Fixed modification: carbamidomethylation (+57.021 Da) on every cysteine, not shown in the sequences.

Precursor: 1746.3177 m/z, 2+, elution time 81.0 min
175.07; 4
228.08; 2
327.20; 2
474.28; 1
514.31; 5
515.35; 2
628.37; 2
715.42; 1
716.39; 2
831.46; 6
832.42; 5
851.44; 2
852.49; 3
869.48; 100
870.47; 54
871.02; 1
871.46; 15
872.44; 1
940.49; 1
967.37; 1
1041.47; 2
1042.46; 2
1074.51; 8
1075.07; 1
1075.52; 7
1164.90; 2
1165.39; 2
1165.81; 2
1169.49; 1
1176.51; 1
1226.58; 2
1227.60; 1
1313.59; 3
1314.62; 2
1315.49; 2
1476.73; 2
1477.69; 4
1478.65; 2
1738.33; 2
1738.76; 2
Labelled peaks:
175.07,y1
228.08,b2
327.20,b3
474.28,b4
514.31,y4
515.35,y4 M+1
628.37,y5
715.42,y6
716.39,b6
831.46,b7
852.49,y8-NH3
869.48,y8
870.47,y8 M+1
1041.47,y10
1042.46,y10 M+1
1074.51,b9
1226.58,y12
1227.60,y12 M+1
1313.59,y13
1314.62,y13 M+1
1476.73,b12
Peptide candidates: {"LNVFKNDQDTWDYTNPNLSGQGDPGSNPNKR": "99%"}
Theoretical neutral mass: 3490.6138 Da | Share of listed intensity explained: 80% | Protein match: Heterogeneous nuclear ribonucleoprotein L (HNRNPL, P14866) | Species: Homo sapiens | Order not fixed by the main ion series: L1-N2, K5-N6, Q8-D9, T10-D12, Y13-L18, G20-Q21, G22-D23, P24-G25, P28-K30

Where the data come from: The sample analysed here came from Homo sapiens. Proteolytic enzyme: trypsin. Data were collected with HCD fragmentation on Orbitrap Fusion Lumos. Fragment tolerance: 0.5 m/z.